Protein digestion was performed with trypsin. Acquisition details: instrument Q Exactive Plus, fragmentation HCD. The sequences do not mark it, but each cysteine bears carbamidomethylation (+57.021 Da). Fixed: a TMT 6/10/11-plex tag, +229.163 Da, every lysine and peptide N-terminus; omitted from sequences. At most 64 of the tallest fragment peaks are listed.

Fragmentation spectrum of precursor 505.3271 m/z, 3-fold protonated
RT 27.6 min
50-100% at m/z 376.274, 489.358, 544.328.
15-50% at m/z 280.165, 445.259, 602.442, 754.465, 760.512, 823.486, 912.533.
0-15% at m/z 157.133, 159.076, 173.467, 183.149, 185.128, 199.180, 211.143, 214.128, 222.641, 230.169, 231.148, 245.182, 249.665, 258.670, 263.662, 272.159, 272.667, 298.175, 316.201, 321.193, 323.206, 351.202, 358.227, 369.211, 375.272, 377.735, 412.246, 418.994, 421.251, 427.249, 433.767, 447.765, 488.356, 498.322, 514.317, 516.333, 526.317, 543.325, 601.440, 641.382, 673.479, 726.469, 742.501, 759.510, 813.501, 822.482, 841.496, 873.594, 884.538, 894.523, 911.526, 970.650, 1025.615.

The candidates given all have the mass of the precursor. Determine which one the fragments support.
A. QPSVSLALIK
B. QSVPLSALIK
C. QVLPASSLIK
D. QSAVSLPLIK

Option B: QSVPLSALIK. How many b and y ions does each candidate match? 11 for A, 16 for B, 7 for C and 8 for D.

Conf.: 0.99
Fragment ions:
mz,ion
376.27,y1 +K
489.36,y2 +I
245.18,y2++
602.44,y3 +L
673.48,y4 +A
760.51,y5 +S
873.59,y6 +L
970.65,y7 +P
358.23,b1 +Q
445.26,b2 +S
544.33,b3 +V
641.38,b4 +P
754.47,b5 +L
841.50,b6 +S
912.53,b7 +A
1025.62,b8 +L
742.50,y5-H2O
427.25,b2-H2O
526.32,b3-H2O
823.49,b6-H2O
894.52,b7-H2O
516.33,a3
726.47,a5
813.50,a6
884.54,a7
157.13,int(AL-CO)
159.08,int(SA)
183.15,int(PL-CO)
185.13,int(AL)
211.14,int(PL)
272.16,int(LSA)
280.17,int(PLS-H2O)
298.18,int(PLS)
369.21,int(PLSA)
230.17,intact tag